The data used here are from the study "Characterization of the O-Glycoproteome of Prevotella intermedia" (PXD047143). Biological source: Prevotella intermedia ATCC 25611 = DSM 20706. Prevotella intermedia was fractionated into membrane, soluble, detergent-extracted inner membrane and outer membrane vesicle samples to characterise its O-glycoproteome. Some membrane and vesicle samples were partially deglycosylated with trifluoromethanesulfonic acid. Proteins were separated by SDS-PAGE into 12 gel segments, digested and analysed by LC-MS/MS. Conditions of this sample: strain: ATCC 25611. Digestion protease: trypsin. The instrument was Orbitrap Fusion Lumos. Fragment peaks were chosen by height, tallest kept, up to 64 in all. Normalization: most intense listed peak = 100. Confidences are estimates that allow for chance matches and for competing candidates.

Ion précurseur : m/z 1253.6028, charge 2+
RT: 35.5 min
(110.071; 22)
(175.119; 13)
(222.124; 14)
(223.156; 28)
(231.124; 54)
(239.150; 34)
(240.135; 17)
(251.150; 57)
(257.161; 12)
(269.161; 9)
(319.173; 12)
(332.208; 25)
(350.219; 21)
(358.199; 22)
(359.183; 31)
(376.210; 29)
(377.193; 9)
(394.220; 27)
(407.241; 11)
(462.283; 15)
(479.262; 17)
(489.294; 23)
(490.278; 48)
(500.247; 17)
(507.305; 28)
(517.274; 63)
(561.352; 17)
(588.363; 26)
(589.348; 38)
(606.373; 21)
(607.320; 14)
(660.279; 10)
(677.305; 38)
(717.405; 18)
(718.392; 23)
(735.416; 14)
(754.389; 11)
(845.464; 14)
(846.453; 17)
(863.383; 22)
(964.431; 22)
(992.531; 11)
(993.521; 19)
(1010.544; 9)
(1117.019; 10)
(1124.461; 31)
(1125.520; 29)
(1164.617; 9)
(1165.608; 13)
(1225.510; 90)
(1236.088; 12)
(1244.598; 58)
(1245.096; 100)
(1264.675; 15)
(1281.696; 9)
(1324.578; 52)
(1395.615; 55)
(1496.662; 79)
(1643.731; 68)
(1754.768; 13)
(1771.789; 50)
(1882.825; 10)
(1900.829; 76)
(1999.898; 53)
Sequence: QKHLVEQFTAVTC(+57.02)TWC(+57.02)PTGSR (high)
Modified residues: carbamidomethylation on C13 and carbamidomethylation on C16 | Calculated mass: 2505.1893 Da | Mass error: +0.7 ppm | Matched intensity: 87% | Bonds covered: 17 of 20 | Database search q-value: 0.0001
Peak annotations:
(110.071; 22) immonium H
(175.119; 13) y1
(222.124; 14) unknown
(223.156; 28) internal HL-CO
(231.124; 54) unknown
(239.150; 34) b2-H2O
(240.135; 17) b2-NH3
(251.150; 57) internal HL
(257.161; 12) b2
(269.161; 9) unknown
(319.173; 12) y3
(332.208; 25) unknown
(350.219; 21) internal HLV
(358.199; 22) unknown
(359.183; 31) unknown
(376.210; 29) b3-H2O
(377.193; 9) b3-NH3
(394.220; 27) b3
(407.241; 11) unknown
(462.283; 15) unknown
(479.262; 17) internal HLVE
(489.294; 23) b4-H2O
(490.278; 48) b4-NH3
(500.247; 17) y5-NH3
(507.305; 28) b4
(517.274; 63) y5
(561.352; 17) unknown
(588.363; 26) b5-H2O
(589.348; 38) b5-NH3
(606.373; 21) b5
(607.320; 14) unknown
(660.279; 10) y6-NH3
(677.305; 38) y6
(717.405; 18) b6-H2O
(718.392; 23) b6-NH3
(735.416; 14) b6
(754.389; 11) unknown
(845.464; 14) b7-H2O
(846.453; 17) b7-NH3
(863.383; 22) y7
(964.431; 22) y8
(992.531; 11) b8-H2O
(993.521; 19) b8-NH3
(1010.544; 9) b8
(1117.019; 10) y19-NH3^2
(1124.461; 31) y9
(1125.520; 29) y19^2
(1164.617; 9) b10-H2O
(1165.608; 13) b10-NH3
(1225.510; 90) y10
(1236.088; 12) unknown
(1244.598; 58) prec-H2O^2
(1245.096; 100) prec-NH3^2
(1264.675; 15) b11-NH3
(1281.696; 9) b11
(1324.578; 52) y11
(1395.615; 55) y12
(1496.662; 79) y13
(1643.731; 68) y14
(1754.768; 13) y15-NH3
(1771.789; 50) y15
(1882.825; 10) y16-H2O
(1900.829; 76) y16
(1999.898; 53) y17